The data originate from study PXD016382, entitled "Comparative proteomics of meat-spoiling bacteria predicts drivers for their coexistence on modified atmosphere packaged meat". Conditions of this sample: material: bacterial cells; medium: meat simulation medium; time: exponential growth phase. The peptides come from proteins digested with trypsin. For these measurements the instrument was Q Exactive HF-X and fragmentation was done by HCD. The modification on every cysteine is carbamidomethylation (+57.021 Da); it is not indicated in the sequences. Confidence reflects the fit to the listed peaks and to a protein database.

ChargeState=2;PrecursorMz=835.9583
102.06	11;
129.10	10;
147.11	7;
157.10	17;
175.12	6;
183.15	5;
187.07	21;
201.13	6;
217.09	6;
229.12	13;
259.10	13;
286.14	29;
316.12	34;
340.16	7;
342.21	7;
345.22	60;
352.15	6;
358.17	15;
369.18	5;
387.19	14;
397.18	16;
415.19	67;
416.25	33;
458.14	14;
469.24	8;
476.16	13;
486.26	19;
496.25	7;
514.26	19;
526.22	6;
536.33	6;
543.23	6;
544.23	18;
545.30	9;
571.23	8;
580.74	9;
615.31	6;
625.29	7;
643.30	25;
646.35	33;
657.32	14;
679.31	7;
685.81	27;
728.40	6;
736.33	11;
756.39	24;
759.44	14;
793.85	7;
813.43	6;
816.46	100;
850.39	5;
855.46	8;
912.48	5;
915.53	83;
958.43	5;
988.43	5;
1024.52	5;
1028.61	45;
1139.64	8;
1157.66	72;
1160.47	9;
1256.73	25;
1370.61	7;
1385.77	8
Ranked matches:
1. VGEEVEIVGITEAPTK - high, 99%
PTMs: none; Theoretical neutral mass: 1669.8774 Da; Matched intensity: 80%; Backbone bonds with an ion: 13 of 15; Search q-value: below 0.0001; Protein match: Elongation factor Tu (tuf, A0A2R7ZTT3); Organism: Carnobacterium divergens; Measured neutral mass: 1669.902 Da
Annotation: 102.06 = imm(E); 129.10 = a2; 147.11 = y1; 157.10 = b2; 187.07 = int GE; 201.13 = int EV-CO; 229.12 = int EV; 259.10 = int EE; 286.14 = b3; 316.12 = int GEE; 340.16 = int EEV-H2O; 342.21 = int VEI; 345.22 = y3; 358.17 = int EEV; 387.19 = a4; 397.18 = b4-H2O; 415.19 = b4; 416.25 = y4; 486.26 = a5; 496.25 = b5-H2O; 514.26 = b5; 545.30 = y5; 615.31 = a6; 625.29 = b6-H2O; 643.30 = b6; 646.35 = y6; 728.40 = a7; 756.39 = b7; 759.44 = y7; 816.46 = y8; 855.46 = b8; 912.48 = b9; 915.53 = y9; 1028.61 = y10; 1139.64 = y11-H2O; 1157.66 = y11; 1256.73 = y12; 1385.77 = y13